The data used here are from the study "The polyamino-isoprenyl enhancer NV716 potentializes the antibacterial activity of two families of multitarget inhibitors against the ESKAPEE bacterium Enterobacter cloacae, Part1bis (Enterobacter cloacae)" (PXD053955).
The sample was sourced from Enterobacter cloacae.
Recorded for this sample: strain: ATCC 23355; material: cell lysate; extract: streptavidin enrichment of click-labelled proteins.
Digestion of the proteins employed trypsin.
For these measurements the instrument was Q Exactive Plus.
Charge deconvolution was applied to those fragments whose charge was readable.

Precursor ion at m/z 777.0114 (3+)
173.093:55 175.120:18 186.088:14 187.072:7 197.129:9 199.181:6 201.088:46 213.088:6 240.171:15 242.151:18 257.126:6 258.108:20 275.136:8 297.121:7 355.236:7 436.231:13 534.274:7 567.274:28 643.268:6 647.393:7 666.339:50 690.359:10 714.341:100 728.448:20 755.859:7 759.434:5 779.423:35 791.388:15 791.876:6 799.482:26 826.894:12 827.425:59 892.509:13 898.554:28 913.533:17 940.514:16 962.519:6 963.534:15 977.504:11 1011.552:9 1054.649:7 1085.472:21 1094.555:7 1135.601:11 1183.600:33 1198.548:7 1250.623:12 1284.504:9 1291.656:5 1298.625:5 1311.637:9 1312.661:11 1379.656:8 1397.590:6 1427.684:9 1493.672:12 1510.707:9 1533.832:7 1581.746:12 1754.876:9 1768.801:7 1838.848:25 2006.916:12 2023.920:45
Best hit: unassigned